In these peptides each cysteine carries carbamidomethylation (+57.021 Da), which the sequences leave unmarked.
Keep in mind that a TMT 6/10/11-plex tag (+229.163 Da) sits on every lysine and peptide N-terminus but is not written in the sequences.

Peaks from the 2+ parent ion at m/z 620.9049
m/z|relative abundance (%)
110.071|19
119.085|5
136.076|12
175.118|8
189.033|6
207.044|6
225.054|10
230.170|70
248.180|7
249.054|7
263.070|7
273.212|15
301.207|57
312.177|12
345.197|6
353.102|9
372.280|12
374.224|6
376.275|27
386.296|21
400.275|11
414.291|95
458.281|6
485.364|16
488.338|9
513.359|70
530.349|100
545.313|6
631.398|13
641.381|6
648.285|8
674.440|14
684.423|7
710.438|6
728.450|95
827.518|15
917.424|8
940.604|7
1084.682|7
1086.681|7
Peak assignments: y1 376.275, y3 530.349, y4 631.398, y5 728.450, y6 827.518, y7 940.604, b1 301.207, b2 414.291, b3 513.359, y5-H2O 710.438, a1 273.212, a2 386.296, a3 485.364, cleaved tag 230.170
Shortlist:
1. ALVPTPGK	confident
Mass error: -0.3 ppm | Intensity explained: 73% | Protein: Nucleolin (Ncl, P09405) | Residues: 117-124 | Species: Mus musculus | Precursor neutral mass: 1239.795 Da | Residues the ladder does not order: P6-G7

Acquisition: Taxonomy: Mus musculus. Organ cryosections UV-crosslinked (254 nm) or not, lysed, poly(A) RNPs captured on LNA2.T beads and RNase-eluted; SP3 digestion, TMT10plex labelling, high-pH fractionation; nano-LC C18 on Orbitrap Fusion Lumos, positive DDA. Conditions of this sample: strain: C57BL/6J; genotype: wild type. Proteolytic enzyme: trypsin. Analysis was carried out on Orbitrap Fusion Lumos.